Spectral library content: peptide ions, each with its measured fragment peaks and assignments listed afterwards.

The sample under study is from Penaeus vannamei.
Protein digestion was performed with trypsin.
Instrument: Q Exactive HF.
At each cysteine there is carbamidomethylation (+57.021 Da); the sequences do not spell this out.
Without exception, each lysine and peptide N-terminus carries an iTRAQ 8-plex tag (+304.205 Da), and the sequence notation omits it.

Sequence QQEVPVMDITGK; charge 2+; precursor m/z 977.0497
110.071 4.7%
143.101 23.9%
143.111 7.3%
145.100 26.9%
145.110 11.1%
161.111 6.2%
163.111 11.4%
175.119 3.6%
188.110 5.4%
197.129 4.2% = int(VP)
201.182 62.1%
203.184 3.6%
219.192 51.4%
221.194 3.4%
290.152 4.6%
305.210 17.2% = intact tag
308.165 4.6%
323.217 3.6%
343.142 5.6%
373.191 6.7%
391.201 7.2%
405.275 8.4% = a1
432.267 4.6%
433.269 65.9% = b1
443.195 20.4% = int(PVMD)
450.299 5.4%
451.316 23.3% = y1
472.186 6.4%
508.337 27.8% = y2
533.335 5.9% = a2
556.281 4.5% = int(PVMDI)
561.328 24.4% = b2
571.253 5.5%
609.386 24.8% = y3
662.376 10.7% = a3
673.345 4.2% = b3-NH3
689.371 6.1%
690.370 92.3% = b3
722.469 28.3% = y4
750.358 3.6%
761.444 19.2% = a4
772.415 6.4% = b4-NH3
788.435 7.9%
789.439 100.0% = b4
837.494 8.5% = y5
860.458 8.6%
946.478 8.3%
968.056 4.1%
968.538 21.2% = y6
985.562 14.4% = b6
1116.607 5.1% = b7
1163.662 4.4%
1164.659 63.7% = y8
1231.626 18.4% = b8
1263.727 9.9% = y9
1344.715 6.4% = b9
1392.761 4.9% = y10
1503.797 6.4% = y11-NH3
1520.820 7.6% = y11
1631.851 10.7%
1648.890 19.1%
1650.876 4.7%
1734.904 6.3%
1810.984 6.2%
Chance of being right: 99%

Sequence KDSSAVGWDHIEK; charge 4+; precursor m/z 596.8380
110.072 100.0% = H immonium
130.066 7.4%
136.076 9.7%
143.101 9.5%
143.110 5.9%
145.099 19.1%
145.110 5.3%
147.110 4.8%
156.077 5.1%
159.092 12.0% = W immonium
159.104 4.7%
160.088 6.2%
161.111 6.0%
163.111 13.4%
174.131 5.4%
201.182 39.9%
203.184 4.9%
210.026 7.1%
219.192 38.8%
221.194 4.6%
223.155 6.9% = int(HI-CO)
225.099 6.7%
251.150 5.3% = int(HI)
253.081 9.0%
305.209 12.8%
321.207 29.1%
323.219 6.8%
343.673 19.7%
369.258 13.2% = b1^2
415.755 15.8% = y4^2
425.204 9.0%
426.771 35.1% = b2^2
434.251 6.7%
451.316 36.4% = y1
473.265 4.6% = y5^2
513.808 4.7% = b4^2
535.324 6.7%
549.321 23.1% = b5^2
555.307 12.5%
562.350 15.9% = y2-H2O
564.635 20.2% = b10^3
580.360 49.0% = y2
584.861 4.9%
592.337 11.0% = parent-H2O^4
592.587 10.4% = parent-NH3^4
594.815 6.6% = y7^2
598.858 19.7% = b6^2
627.367 19.2% = b7^2
645.350 4.6% = b12^3
676.344 13.7%
693.444 24.2% = y3
694.049 9.5%
706.412 6.7%
706.901 4.9%
713.395 4.8%
720.410 4.9% = b8^2
722.723 6.1%
742.079 6.1%
747.752 6.4%
777.414 10.5%
777.921 70.9% = b9^2
830.503 4.9% = y4
847.458 4.9%
1250.621 6.1%
Chance of being right: 99%

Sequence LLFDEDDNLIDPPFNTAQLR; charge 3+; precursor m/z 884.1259
102.055 7.4% = E immonium
110.072 11.1%
136.076 20.7%
139.087 7.9%
141.092 9.2%
143.101 6.2%
145.100 11.0%
147.110 10.0%
149.117 8.1%
159.091 6.8%
166.086 10.5%
169.097 12.1%
171.074 7.6%
175.120 13.9% = y1
183.150 9.4%
189.087 7.4%
201.124 6.3%
201.182 16.4%
203.184 11.9%
205.190 7.5%
211.144 7.5%
217.116 5.8%
219.193 17.5%
221.194 13.1%
223.201 6.9%
253.080 100.0%
253.116 7.0%
255.086 19.3%
288.202 6.0% = y2
305.208 16.0%
382.199 9.9%
392.183 11.0%
397.209 15.5%
410.193 24.5%
418.293 54.2% = b1
451.314 20.8%
464.188 5.8%
522.286 26.0% = y9^2
531.377 37.5% = b2
562.251 6.6%
579.220 6.5%
588.369 7.4%
664.369 9.5%
678.450 6.3% = b3
690.353 6.5%
694.436 8.5%
781.270 7.8%
793.477 6.8% = b4
823.482 38.3%
880.346 6.5%
881.453 8.9%
882.494 5.8%
936.566 24.8%
946.512 12.1% = y8
995.574 6.3%
1037.547 5.7% = b6
1043.565 50.5% = y9
1090.482 47.6%
1125.470 6.3%
1152.573 8.5% = b7
1158.588 9.3% = y10
1175.613 7.8%
1266.610 15.3% = b8
1498.727 17.0%
Chance of being right: 99%

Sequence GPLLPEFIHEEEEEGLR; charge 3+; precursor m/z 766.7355
102.055 6.2% = E immonium
110.071 57.1% = H immonium
136.075 12.1%
139.086 6.6%
141.093 6.7%
143.101 9.2%
145.099 15.2%
147.110 6.2%
149.116 4.6%
155.081 7.1%
157.097 11.9%
158.081 7.6%
159.091 9.3%
160.087 8.7%
163.111 12.2%
175.119 19.8% = y1
183.149 7.5% = int(PL-CO)
199.108 8.9% = int(PE-CO)
201.182 25.0%
203.184 7.3%
211.144 6.3% = int(PL)
219.193 21.2%
221.193 5.9%
227.102 28.3% = int(PE)
230.145 4.8%
253.079 24.9%
259.093 5.0% = int(EE)
267.108 10.0% = int(HE)
268.165 13.0%
269.171 17.9%
271.177 14.2% = y2-NH3
273.174 9.7%
305.209 11.9%
323.219 5.6%
345.225 14.4% = y3
362.232 32.3% = b1
371.193 100.0%
373.191 46.3%
374.170 14.5% = int(PEF)
418.292 8.5%
451.317 12.4%
474.265 9.6% = y4
544.377 10.0% = a3
564.252 29.3% = y9^2
572.369 40.1% = b3
603.312 9.1% = y5
657.459 11.8% = a4
665.327 6.8%
667.350 7.5%
684.451 4.7%
685.453 57.4% = b4
696.338 5.2%
732.356 11.7% = y6
768.354 6.4%
807.373 11.1% = y13^2
861.396 25.6% = y7
911.552 19.2% = b6
972.424 7.2% = y8-H2O
990.439 33.6% = y8
1058.617 13.1% = b7
1127.497 36.6% = y9
1171.699 8.8% = b8
1240.593 11.1% = y10
1613.749 15.0% = y13
Chance of being right: 99%

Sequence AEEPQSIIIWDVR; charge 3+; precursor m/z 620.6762
101.071 7.9% = Q immonium
102.055 13.0% = E immonium
104.053 11.2%
110.071 20.4%
130.065 15.0%
136.075 33.1%
139.086 8.9%
141.092 13.3%
143.100 17.3%
145.099 20.1%
147.110 12.6%
153.108 8.7%
157.097 8.0%
158.081 8.3%
159.092 19.8% = W immonium
160.087 13.0%
163.098 10.9%
163.111 8.6%
166.086 11.1%
173.128 8.7% = int(SI-CO)
175.119 34.3% = y1
199.181 15.6%
201.124 9.4% = int(SI)
201.182 32.0%
203.184 17.7%
219.193 38.6%
221.194 14.9%
223.201 8.1%
226.118 38.9% = int(PQ)
243.109 8.9%
253.079 50.7%
255.085 7.6%
274.187 100.0% = y2
279.177 29.2%
290.146 8.0%
295.139 23.6% = int(PQS-H2O)
305.209 26.0%
313.151 9.1% = int(PQS)
376.246 32.6% = b1
389.216 9.5% = y3
404.275 9.3%
418.293 14.7%
420.236 16.0%
434.253 8.1%
441.212 8.3%
451.314 48.8%
464.736 21.5%
473.742 7.9%
505.289 30.9% = b2
575.292 25.9% = y4
576.303 9.5%
606.340 11.1% = a3
634.332 97.3% = b3
682.364 9.8%
688.377 43.8% = y5
694.303 9.5%
801.461 52.2% = y6
807.393 10.2%
829.437 7.5%
909.486 10.3%
914.553 11.3% = y7
928.467 29.4% = b6-H2O
946.485 10.1% = b6
1001.580 20.6% = y8
Chance of being right: 99%